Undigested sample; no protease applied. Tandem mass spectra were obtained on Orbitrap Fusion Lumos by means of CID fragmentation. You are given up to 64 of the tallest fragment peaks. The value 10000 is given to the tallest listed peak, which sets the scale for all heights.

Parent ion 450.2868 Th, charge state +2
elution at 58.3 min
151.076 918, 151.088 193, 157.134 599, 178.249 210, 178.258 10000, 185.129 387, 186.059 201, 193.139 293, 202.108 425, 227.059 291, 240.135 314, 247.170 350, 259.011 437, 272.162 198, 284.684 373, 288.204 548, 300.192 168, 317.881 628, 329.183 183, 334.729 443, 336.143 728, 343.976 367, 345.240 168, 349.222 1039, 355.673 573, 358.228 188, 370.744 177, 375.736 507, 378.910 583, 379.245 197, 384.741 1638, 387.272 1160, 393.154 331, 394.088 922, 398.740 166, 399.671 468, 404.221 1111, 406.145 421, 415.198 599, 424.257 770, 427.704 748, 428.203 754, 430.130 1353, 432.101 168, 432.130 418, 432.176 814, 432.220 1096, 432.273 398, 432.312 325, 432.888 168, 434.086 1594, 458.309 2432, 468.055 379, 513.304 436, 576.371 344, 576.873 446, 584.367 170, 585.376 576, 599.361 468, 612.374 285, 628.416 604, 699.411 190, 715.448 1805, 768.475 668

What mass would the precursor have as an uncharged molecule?
898.559 Da = 2 × (m/z − 1.00728).

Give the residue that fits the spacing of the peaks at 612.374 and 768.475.
The residue mass of arginine (R) is 156.101, which matches the gap of 156.101.

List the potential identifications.
1) ALSGLAVRL (confidence 99%)

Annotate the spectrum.
- 157.134: a2
- 185.129: b2
- 272.162: b3
- 288.204: y2
- 329.183: b4
- 349.222: y7-H2O 2+
- 358.228: y7 2+
- 375.736: b8-H2O 2+
- 384.741: b8 2+
- 387.272: y3
- 424.257: b5-H2O
- 458.309: y4
- 513.304: b6
- 612.374: b7
- 628.416: y6
- 715.448: y7
- 768.475: b8

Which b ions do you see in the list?
b2, b3, b4, b6, b7 and b8.

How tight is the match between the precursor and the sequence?
The theoretical m/z is 450.2873, which gives an error of -1.1 ppm.